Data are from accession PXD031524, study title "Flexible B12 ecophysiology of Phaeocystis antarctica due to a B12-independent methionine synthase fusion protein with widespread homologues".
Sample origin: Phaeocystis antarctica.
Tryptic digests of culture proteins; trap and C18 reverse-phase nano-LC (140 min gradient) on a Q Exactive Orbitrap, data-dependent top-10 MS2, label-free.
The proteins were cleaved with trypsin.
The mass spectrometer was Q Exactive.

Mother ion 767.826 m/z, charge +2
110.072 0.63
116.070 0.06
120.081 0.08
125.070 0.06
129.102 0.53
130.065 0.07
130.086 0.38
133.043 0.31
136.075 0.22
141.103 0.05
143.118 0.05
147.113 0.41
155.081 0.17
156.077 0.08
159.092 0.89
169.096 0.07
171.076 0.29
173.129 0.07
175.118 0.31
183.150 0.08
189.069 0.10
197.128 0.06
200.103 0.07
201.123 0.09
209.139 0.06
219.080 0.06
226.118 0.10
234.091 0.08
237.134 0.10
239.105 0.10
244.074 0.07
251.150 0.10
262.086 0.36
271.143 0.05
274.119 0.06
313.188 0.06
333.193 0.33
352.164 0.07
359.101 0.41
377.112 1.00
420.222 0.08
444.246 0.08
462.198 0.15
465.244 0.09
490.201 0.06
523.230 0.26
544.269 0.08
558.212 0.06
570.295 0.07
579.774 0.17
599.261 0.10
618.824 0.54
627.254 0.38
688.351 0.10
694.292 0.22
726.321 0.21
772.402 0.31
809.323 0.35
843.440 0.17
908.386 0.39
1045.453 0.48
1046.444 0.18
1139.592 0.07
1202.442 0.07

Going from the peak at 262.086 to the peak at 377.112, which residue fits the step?
Between the peaks lies a gap of 115.026, matching aspartate (D), for which the residue mass is 115.027.

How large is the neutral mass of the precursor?
1533.637 Da, i.e. (m/z − 1.00728) × 2.

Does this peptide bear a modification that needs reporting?
Yes, the peptide is modified: carbamidomethylation on C1 and carbamidomethylation on C8.

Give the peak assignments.
y1 at 147.11; y2 at 333.19; y3 at 420.22; y5 at 694.29; y6 at 809.32; y7 at 908.39; y8 at 1045.45; y8++ at 523.23; y9++ at 579.77; b2 at 262.09; b3 at 377.11; b4 at 490.20; b5 at 627.25; b6 at 726.32; b9++ at 558.21; b10 at 1202.44; y1-H2O at 129.10; y1-NH3 at 130.09; b2-H2O at 244.07; b3-H2O at 359.10; a1 at 133.04; a2 at 234.09; a4 at 462.20; a5 at 599.26; int. HV-CO at 209.14; int. HV at 237.13; int. IH at 251.15; int. SW at 274.12; int. HVD at 352.16; int. DIHV at 465.24; imm H at 110.07; imm W at 159.09

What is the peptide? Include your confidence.
C[Carbamidomethyl]TDIHVDC[Carbamidomethyl]NSWK
Confidence in the match: firm, 99%

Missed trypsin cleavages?
Zero missed sites.